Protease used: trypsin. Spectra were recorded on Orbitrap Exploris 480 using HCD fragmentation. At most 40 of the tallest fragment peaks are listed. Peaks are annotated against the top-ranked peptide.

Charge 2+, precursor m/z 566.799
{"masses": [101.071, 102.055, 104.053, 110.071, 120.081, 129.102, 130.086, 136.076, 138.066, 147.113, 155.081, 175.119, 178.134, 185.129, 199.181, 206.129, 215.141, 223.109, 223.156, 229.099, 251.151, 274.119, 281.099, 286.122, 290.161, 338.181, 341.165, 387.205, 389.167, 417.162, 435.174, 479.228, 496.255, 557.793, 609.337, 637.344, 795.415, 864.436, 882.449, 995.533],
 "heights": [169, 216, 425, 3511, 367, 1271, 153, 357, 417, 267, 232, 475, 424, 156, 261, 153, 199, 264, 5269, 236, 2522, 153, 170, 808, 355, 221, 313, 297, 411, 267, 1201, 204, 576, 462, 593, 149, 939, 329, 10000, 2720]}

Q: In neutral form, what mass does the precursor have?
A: 1131.583 Da, found by subtracting 1.00728 from the m/z and multiplying the difference by 2.

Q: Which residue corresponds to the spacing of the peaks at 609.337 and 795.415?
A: Gap 186.078: tryptophan (W), residue mass 186.079.

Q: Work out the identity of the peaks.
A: H immonium (110.071), Y immonium (136.076), y1 (175.119), a2 (223.156), b2 (251.151), internal SW (274.119), b3 (338.181), internal ISW (387.205), y4-NH3 (479.228), y4 (496.255), precursor-H2O++ (557.793), y5 (609.337), b5 (637.344), y6 (795.415), y7-H2O (864.436), y7 (882.449), y8 (995.533)

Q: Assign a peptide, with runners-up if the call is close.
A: HISWLYASR
Confidence: very high

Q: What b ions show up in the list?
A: b2, b3 and b5.

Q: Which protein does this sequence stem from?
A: non-specific serine/threonine protein kinase (MMP0004, Q6M1B2, Methanococcus maripaludis), residues 132 to 140.

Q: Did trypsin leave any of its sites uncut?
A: There are none.